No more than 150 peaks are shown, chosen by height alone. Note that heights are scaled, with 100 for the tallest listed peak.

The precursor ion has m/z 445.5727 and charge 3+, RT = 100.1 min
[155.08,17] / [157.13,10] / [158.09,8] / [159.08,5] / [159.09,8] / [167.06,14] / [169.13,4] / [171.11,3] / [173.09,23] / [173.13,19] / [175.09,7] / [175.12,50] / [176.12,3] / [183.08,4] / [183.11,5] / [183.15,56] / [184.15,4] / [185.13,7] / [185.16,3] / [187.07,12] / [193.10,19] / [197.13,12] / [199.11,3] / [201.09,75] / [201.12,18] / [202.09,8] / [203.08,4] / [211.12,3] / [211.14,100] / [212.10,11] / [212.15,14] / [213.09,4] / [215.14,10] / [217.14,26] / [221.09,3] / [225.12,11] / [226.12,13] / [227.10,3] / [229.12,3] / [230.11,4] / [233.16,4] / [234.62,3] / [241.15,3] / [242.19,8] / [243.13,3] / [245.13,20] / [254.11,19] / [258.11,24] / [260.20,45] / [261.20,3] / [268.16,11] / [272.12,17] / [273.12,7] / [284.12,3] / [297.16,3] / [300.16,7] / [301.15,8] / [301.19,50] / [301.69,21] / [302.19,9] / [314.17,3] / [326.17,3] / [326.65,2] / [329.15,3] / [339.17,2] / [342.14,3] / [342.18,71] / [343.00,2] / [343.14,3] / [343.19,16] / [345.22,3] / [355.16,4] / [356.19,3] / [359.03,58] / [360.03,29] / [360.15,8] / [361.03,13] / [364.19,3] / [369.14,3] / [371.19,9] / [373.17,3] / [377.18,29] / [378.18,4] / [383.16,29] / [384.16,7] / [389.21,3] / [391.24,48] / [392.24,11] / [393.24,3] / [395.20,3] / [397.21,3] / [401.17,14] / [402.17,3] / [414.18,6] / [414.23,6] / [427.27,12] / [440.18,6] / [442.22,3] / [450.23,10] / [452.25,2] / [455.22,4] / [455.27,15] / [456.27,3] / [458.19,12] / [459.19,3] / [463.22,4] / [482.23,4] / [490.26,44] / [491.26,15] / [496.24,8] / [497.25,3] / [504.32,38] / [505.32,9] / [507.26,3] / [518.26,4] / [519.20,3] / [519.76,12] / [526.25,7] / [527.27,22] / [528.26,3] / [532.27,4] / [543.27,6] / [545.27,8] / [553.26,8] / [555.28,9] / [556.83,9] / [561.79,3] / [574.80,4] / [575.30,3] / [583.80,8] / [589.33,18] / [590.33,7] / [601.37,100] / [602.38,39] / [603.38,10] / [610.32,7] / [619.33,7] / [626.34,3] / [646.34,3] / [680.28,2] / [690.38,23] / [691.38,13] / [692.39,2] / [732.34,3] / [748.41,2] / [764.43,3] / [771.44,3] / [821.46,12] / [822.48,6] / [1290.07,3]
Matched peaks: 601.37 (y5) | 201.09 (b2) | 342.18 (int PLM) | 301.19 (y5++) | 391.24 (y3) | 260.20 (y2) | 602.38 (y5 iso1) | 504.32 (y4) | 383.16 (b4-H2O) | 173.09 (a2) | 301.69 (y5++ iso1) | 254.11 (b3-H2O) | 272.12 (b3) | 343.19 (int PLM iso1) | 455.27 (int PLML) | 401.17 (b4) | 821.46 (y7) | 392.24 (y3 iso1) | 603.38 (y5 iso2) | 302.19 (y5++ iso2) | 371.19 (int AEIG) | 505.32 (y4 iso1) | 553.26 (b6-H2O) | 496.24 (b5-H2O) | 202.09 (b2 iso1) | 242.19 (y2-H2O) | 384.16 (b4-H2O iso1) | 300.16 (int EIG) | 183.08 (b2-H2O) | 463.22 (int EIGY) | 456.27 (int PLML iso1) | 764.43 (y6) | 261.20 (y2 iso1) | 314.17 (int AEI) | 402.17 (b4 iso1) | 373.17 (a4)
Call: EAAEIGYPLMLK
Probability correct: 99%
Alternatives: none
Modifications: none | Monoisotopic mass: 1333.6952 Da | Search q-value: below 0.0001 | From protein: Pyruvate carboxylase (pyc, Q5LU87) | Species: Ruegeria pomeroyi | Measured neutral mass: 1333.696 Da | Order not shown by the fragments: E1-A2, L11-K12

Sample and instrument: Species in the dataset: Alteromonas macleodii and Ruegeria pomeroyi DSS-3. Sample conditions: strain: DSS-3; material: cells; medium: acetate. The protease used was trypsin. Data acquired on Orbitrap Fusion.